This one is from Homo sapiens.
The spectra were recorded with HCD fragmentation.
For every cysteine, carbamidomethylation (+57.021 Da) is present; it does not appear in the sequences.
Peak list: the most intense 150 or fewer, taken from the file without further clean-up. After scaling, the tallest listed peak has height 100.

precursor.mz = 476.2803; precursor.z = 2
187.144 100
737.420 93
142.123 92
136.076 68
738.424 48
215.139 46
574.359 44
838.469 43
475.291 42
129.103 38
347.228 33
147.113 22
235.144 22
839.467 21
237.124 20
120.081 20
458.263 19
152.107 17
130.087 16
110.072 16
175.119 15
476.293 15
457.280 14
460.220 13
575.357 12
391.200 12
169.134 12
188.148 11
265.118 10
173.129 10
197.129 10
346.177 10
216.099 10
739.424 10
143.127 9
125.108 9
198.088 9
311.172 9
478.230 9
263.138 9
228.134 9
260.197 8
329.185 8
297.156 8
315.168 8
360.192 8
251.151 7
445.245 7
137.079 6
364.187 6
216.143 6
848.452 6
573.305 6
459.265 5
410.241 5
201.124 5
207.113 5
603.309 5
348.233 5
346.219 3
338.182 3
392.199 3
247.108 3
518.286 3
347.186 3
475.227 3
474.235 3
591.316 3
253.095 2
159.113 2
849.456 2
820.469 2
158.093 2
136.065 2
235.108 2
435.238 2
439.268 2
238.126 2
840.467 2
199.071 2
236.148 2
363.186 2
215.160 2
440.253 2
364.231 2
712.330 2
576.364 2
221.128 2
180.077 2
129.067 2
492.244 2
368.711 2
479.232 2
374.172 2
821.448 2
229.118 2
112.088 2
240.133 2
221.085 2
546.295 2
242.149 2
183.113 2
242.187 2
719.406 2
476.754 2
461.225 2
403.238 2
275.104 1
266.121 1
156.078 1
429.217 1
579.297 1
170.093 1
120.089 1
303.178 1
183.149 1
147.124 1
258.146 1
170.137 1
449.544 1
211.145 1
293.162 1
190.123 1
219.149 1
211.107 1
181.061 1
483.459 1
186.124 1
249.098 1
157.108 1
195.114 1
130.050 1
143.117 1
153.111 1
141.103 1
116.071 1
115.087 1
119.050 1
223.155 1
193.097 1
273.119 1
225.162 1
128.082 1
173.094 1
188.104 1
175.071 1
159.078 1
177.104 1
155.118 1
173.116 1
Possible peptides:
1. ITYVQSLK: 99%
Molecular formula: C44H74N10O13
Theoretical neutral mass: 950.5437 Da
Precursor mass error: +2.5 ppm
Bonds covered: 6 of 7
Neutral mass: 950.546 Da
Residues whose order the peaks leave open: V4-Q5
Matched peaks: y1+ at 147.11, y2+ at 260.20, y3+ at 347.23, y5+ at 574.36, y6+ at 737.42, y7+ at 838.47, b2+ at 215.14, y1-H2O+ at 129.10, y1-NH3+ at 130.09, y2-H2O+ at 242.19, y4-H2O+ at 457.28, y4-NH3+ at 458.26, y6-H2O+ at 719.41, y7-NH3+ at 821.45, b2-H2O+ at 197.13, b3-H2O+ at 360.19, a2+ at 187.14, int(SL-CO) at 173.13, int(SL-H2O) at 183.11, int(QS-CO) at 188.10, int(QS-H2O) at 198.09, int(SL) at 201.12, int(QS) at 216.10, int(VQ) at 228.13, int(YV-CO) at 235.14, int(TY-CO) at 237.12, int(TY-H2O) at 247.11, int(YV) at 263.14, int(TY) at 265.12, int(VQS-H2O) at 297.16, int(VQS) at 315.17, int(TYV-H2O) at 346.18, int(TYV) at 364.19, int(YVQ) at 391.20, int(YVQS) at 478.23, int(TYVQ) at 492.24, Imm-Y at 136.08, Imm-Y M+1 at 137.08, a2+ M+1 at 188.15, b2+ M+1 at 216.14, int(YV-CO) M+1 at 236.15, int(TY-CO) M+1 at 238.13, int(TY) M+1 at 266.12, y3+ M+1 at 348.23, y4-NH3+ M+1 at 459.27, int(YVQS) M+1 at 479.23, y5+ M+1 at 575.36, y5+ M+2 at 576.36, y6+ M+1 at 738.42, y6+ M+2 at 739.42, y7+ M+1 at 839.47, y7+ M+2 at 840.47